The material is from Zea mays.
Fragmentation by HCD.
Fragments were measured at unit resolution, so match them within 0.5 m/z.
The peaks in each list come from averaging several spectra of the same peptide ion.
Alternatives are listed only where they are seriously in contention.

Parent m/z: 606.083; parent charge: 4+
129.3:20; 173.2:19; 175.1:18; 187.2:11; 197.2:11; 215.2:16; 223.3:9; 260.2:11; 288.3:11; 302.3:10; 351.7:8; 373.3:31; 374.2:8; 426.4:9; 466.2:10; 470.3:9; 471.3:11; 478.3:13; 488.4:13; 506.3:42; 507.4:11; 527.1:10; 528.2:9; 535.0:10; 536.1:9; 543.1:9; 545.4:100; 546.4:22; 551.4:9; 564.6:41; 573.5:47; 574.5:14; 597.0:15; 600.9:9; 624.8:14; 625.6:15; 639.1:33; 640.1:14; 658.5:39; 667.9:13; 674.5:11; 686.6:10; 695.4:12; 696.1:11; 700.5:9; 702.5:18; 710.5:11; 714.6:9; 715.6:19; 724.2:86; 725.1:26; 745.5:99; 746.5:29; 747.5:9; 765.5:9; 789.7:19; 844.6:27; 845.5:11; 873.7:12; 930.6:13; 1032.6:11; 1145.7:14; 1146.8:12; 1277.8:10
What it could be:
#1 VRHIPVIDGTGMLGMVSIGDVVR | 0.99
Molecular formula: C105H181N31O30S2
Theoretical neutral mass: 2420.3032 Da
Share of listed intensity explained: 65%
Residues whose order the peaks leave open: V1-H3, I7-D8, G9-L13
Fragment matches:
129.3:20 <n/a>; 173.2:19 <n/a>; 175.1:18 <y1>; 187.2:11 <y3++>; 197.2:11 <b3++>; 215.2:16 <n/a>; 223.3:9 <n/a>; 260.2:11 <n/a>; 288.3:11 <n/a>; 302.3:10 <b5++>; 351.7:8 <b6++>; 373.3:31 <y3>; 374.2:8 <y3 M+1>; 426.4:9 <n/a>; 466.2:10 <n/a>; 470.3:9 <n/a>; 471.3:11 <y4-NH3>; 478.3:13 <n/a>; 488.4:13 <y4>; 506.3:42 <b4>; 507.4:11 <b4 M+1>; 527.1:10 <n/a>; 528.2:9 <n/a>; 535.0:10 <n/a>; 536.1:9 <n/a>; 543.1:9 <n/a>; 545.4:100 <y5>; 546.4:22 <y5 M+1>; 551.4:9 <n/a>; 564.6:41 <b11-H2O++ or y11-H2O++>; 573.5:47 <y11++ or b11++>; 574.5:14 <n/a>; 597.0:15 <n/a>; 600.9:9 <n/a>; 624.8:14 <n/a>; 625.6:15 <n/a>; 639.1:33 <y12++ or b12++>; 640.1:14 <n/a>; 658.5:39 <y6>; 667.9:13 <n/a>; 674.5:11 <a6>; 686.6:10 <b13-H2O++>; 695.4:12 <b13++>; 696.1:11 <n/a>; 700.5:9 <n/a>; 702.5:18 <b6>; 710.5:11 <n/a>; 714.6:9 <n/a>; 715.6:19 <n/a>; 724.2:86 <b14++>; 725.1:26 <n/a>; 745.5:99 <y7>; 746.5:29 <n/a>; 747.5:9 <n/a>; 765.5:9 <n/a>; 789.7:19 <b15++>; 844.6:27 <y8>; 845.5:11 <y8 M+1>; 873.7:12 <b17-H2O++>; 930.6:13 <b8>; 1032.6:11 <y10>; 1145.7:14 <y11 or b11>; 1146.8:12 <n/a>; 1277.8:10 <n/a>